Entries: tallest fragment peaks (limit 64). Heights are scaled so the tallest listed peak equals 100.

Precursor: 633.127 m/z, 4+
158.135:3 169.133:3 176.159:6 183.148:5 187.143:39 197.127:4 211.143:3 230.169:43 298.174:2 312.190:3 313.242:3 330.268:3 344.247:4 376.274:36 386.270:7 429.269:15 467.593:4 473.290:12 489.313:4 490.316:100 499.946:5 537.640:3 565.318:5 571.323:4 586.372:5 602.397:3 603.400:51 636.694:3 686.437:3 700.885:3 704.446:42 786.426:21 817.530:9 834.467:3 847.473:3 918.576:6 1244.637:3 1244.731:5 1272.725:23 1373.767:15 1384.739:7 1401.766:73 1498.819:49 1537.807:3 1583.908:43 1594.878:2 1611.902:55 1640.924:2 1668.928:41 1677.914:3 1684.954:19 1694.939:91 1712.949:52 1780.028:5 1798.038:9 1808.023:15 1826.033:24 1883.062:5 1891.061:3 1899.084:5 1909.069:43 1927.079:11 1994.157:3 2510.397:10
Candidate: (+229.16)-RPTSDK(+229.16)EEPLTLTLNK(+229.16)
Reliability: 0.99
Modifications: a TMT 6/10/11-plex tag on the N-terminus, a TMT 6/10/11-plex tag on K6 and a TMT 6/10/11-plex tag on K16; Formula: C103[13C]12H196N25[15N]3O34; Intensity explained: 83%; Cleavages seen: 11 of 15; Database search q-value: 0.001; Source protein: Calponin-homology (CH) domain-containing protein (NEMVEDRAFT_v1g239614, A7RNL3); Location: 2547-2562; Organism: Nematostella vectensis; Precursor neutral mass: 2528.479 Da
Fragment assignments: 183.148 internal PL-CO, 211.143 internal PL, 230.169 cleaved tag, 312.190 internal PLT, 376.274 y1, 386.270 b1, 429.269 internal LTLT, 473.290 y2-NH3, 490.316 y2, 586.372 y3-NH3, 603.400 y3, 686.437 y4-H2O, 704.446 y4, 786.426 b5, 817.530 y5, 918.576 y6, 1244.731 a7, 1272.725 b7, 1373.767 a8, 1384.739 b8-NH3, 1401.766 b8, 1498.819 b9, 1583.908 a10, 1594.878 b10-NH3, 1611.902 b10, 1684.954 a11, 1694.939 b11-H2O, 1712.949 b11, 1798.038 a12, 1808.023 b12-H2O, 1826.033 b12, 1899.084 a13, 1909.069 b13-H2O, 1927.079 b13

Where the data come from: The sample was taken from Nematostella vectensis. Sample conditions: material: decellularized mesoglea (extracellular matrix). The protein sample was treated with trypsin for digestion. Note that the instrument was Q Exactive.